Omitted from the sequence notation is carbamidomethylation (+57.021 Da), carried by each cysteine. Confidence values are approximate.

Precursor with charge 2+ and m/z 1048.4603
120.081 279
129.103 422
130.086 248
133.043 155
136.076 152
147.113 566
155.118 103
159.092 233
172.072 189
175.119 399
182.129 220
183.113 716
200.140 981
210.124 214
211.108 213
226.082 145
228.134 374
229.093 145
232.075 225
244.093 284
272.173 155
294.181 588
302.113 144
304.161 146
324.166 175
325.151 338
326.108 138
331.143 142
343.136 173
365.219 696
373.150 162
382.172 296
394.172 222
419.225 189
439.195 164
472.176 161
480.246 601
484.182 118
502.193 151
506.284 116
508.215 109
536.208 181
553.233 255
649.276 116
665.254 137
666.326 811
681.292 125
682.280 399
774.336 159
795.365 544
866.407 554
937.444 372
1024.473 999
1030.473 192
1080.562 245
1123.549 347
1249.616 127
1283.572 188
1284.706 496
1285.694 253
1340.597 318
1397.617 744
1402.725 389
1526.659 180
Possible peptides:
1. QVNGGNEGGCVSAAEWDAFK (0.99)
Molecular formula: C88H130N26O32S; Mass error: -0.2 ppm; Explained intensity: 71%; Bonds covered: 15 of 19; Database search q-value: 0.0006; Measured neutral mass: 2094.906 Da
Fragment matches: Imm-F (120.081), y(1)-H2O (129.103), y(1)-NH3 (130.086), Imm-C(cam) (133.043), y(1) (147.113), Imm-W (159.092), internal NG (172.072), a(2) (200.140), b(2)-H2O (210.124), b(2)-NH3 (211.108), internal NE-H2O (226.082), b(2) (228.134), internal NGG (229.093), internal NE (244.093), y(2) (294.181), internal WD (302.113), b(3)-H2O (324.166), b(3)-NH3 (325.151), internal NGGN (343.136), y(3) (365.219), internal WDA (373.150), b(4)-NH3 (382.172), b(5)-NH3 (439.195), y(4) (480.246), internal AEWD (502.193), b(6)-NH3 (553.233), y(5) (666.326), b(7)-H2O (681.292), b(7)-NH3 (682.280), y(6) (795.365), y(7) (866.407), y(8) (937.444), y(9) (1024.473), y(10) (1123.549), y(11) (1283.572), y(12) (1340.597), y(13) (1397.617), y(14) (1526.659)

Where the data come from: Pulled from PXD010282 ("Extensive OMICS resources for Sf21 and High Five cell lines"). Species listed for the study: Spodoptera frugiperda and Trichoplusia ni. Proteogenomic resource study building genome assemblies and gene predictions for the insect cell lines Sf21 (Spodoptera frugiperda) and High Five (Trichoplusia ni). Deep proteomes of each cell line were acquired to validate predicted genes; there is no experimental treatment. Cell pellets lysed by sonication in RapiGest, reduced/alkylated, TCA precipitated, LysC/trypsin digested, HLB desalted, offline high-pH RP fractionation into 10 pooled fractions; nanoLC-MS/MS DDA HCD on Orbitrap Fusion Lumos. Enzyme: trypsin. The software merged each recognised isotope cluster into one peak at charge 1.